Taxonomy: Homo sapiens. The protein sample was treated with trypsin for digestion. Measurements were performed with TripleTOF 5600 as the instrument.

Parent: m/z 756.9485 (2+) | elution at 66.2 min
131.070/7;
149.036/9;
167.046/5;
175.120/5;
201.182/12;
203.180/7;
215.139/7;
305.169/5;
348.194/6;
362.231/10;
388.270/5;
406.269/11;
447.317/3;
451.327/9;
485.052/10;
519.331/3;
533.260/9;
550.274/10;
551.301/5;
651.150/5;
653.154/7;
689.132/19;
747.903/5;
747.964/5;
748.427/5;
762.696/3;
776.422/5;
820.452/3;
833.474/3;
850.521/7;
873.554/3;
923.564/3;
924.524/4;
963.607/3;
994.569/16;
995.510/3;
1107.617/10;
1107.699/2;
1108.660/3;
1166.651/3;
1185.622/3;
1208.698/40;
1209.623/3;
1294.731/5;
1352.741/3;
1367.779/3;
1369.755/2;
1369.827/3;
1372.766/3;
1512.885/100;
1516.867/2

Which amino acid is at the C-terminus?
Residue: arginine (R).

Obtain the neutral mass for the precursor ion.
Subtract 1.00728 from the m/z and multiply the result by 2: 1511.882 Da.

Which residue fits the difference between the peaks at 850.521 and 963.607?
The residue mass of leucine or isoleucine (L/I) is 113.084, which matches the gap of 113.086.

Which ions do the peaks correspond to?
- y1 +R, 175.120
- y4 +PMF, 550.274
- y8, 994.569
- y9 +I, 1107.617
- b2 +[iTRAQ8plex]-TI, 519.331
- b5 +AFL, 850.521
- b6 +L, 963.607
- y4-NH3, 533.260
- prec-NH3 2+, 748.427

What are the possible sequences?
[iTRAQ8plex]-TIAFLLPMFR
Estimated probability: 99%
Could also be: none

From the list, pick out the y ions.
y1, y4, y8 and y9.